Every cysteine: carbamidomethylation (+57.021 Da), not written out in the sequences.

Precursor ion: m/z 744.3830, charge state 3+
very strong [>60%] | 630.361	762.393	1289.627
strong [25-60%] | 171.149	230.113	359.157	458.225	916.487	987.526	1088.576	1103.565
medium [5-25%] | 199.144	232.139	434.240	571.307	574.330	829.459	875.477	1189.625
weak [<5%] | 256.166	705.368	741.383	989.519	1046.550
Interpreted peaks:
b2	230.113
b3	359.157
y3	434.240
b4	458.225
b5	571.307
y5	630.361
y7	829.459
y8	916.487
y9	987.526
y10	1088.576
y11	1189.625
Call: TQEVLSQQQTTASAQPVTWK, firm, 99%
Precursor error: +1.9 ppm

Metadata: This sample is of Pseudomonas putida KT2440 origin. Digested with trypsin. Spectrometer: LTQ Orbitrap XL.